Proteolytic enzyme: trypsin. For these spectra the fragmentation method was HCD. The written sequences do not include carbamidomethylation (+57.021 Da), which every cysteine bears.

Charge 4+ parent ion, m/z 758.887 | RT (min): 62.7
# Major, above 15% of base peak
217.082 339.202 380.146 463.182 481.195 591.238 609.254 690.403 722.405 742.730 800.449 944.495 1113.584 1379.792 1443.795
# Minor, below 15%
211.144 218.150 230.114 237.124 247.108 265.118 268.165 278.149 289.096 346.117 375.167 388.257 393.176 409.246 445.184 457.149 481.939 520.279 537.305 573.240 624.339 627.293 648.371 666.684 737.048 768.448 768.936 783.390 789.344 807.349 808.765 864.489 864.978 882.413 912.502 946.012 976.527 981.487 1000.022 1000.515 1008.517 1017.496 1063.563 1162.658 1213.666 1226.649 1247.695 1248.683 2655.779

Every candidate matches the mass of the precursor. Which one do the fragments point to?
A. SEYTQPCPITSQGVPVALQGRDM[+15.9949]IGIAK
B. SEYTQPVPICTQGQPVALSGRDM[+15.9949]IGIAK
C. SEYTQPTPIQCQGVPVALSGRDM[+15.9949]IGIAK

C

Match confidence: 99%
Ions assigned:
internal PI 211.144
b2 217.082
y2 218.150
internal TQ 230.114
internal YT-CO 237.124
internal YT-H2O 247.108
internal YT 265.118
internal PVA 268.165
internal QC 289.096
internal PIQ 339.202
internal CQG 346.117
internal YTQ-H2O 375.167
b3 380.146
y4 388.257
internal YTQ 393.176
internal PTPI 409.246
internal CQGV 445.184
b4-H2O 463.182
b4 481.195
y14^3+ 481.939
internal PTPIQ 537.305
b5-H2O 591.238
b5 609.254
y12^2+ 624.339
internal PIQCQ 627.293
y6 648.371
y14-CH4SO^2+ 690.403
y14^2+ 722.405
y21^3+ 742.730
y16-CH4SO^2+ 768.448
b7-H2O 789.344
y16^2+ 800.449
b7 807.349
y23^3+ 808.765
y17^2+ 864.489
y18^2+ 944.495
y9 976.527
y19-NH3^2+ 1000.022
y19^2+ 1008.517
b9 1017.496
y10 1063.563
y21^2+ 1113.584
y12 1247.695
y14 1443.795